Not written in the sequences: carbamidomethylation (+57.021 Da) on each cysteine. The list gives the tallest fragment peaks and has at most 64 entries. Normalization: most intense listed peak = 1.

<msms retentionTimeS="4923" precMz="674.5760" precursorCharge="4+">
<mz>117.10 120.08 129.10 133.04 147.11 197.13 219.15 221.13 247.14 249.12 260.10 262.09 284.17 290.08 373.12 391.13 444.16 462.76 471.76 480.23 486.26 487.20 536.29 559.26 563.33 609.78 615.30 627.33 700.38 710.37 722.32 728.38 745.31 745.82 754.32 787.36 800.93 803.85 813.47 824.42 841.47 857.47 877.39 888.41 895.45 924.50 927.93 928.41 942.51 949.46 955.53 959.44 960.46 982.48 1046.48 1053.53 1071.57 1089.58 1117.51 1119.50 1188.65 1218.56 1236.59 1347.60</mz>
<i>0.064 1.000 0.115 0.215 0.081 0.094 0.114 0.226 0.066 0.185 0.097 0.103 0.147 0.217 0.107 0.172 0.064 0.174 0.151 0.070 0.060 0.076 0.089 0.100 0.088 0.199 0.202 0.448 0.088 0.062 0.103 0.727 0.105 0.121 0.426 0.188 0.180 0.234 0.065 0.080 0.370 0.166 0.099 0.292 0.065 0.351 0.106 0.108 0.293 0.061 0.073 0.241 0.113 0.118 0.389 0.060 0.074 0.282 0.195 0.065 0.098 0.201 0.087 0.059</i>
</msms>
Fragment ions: 147.11 y1, 284.17 y2, 627.33 y5, 787.36 y6, 888.41 y7, 959.44 y8, 480.23 y8(2+), 1046.48 y9, 1117.51 y10, 559.26 y10(2+), 1218.56 y11, 609.78 y11(2+), 1347.60 y12, 754.32 y13(2+), 803.85 y14(2+), 877.39 y15(2+), 486.26 b4, 615.30 b5, 728.38 b6, 841.47 b7, 942.51 b8, 471.76 b8(2+), 1089.58 b9, 1188.65 b10, 129.10 y1-18, 563.33 y5-64, 982.48 y9-64, 745.31 y13-18(2+), 710.37 b6-18, 924.50 b8-18, 462.76 b8-18(2+), 1071.57 b9-18, 536.29 b9-18(2+), 895.45 b16-18(2+), 700.38 a6, 813.47 a7, 219.15 internal FV-28, 221.13 internal TF-28, 247.14 internal FV, 249.12 internal TF, 260.10 internal VC, 262.09 internal TC, 290.08 internal CE, 373.12 internal CET-18, 391.13 internal CET, 487.20 internal IEDE, 120.08 imm. F, 133.04 imm. C(cam), 745.82 y13-18(2+) isotope
First choice: KIEDELITFVCETASATCPM[Oxidation]VHK
Confidence: confident, 99%
Not ruled out: none in contention
Calculated monoisotopic mass: 2694.2703 Da; Precursor error: +1.7 ppm; Intensity explained: 87%; Bonds covered: 17 of 22; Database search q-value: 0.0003; Neutral mass: 2694.275 Da

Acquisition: Derived from Rattus norvegicus. Recorded for this sample: material: decellularized polycaprolactone fiber reinforced biotube. The peptides result from digestion with trypsin. Peptides were fragmented with HCD and the spectra were recorded on Orbitrap Fusion.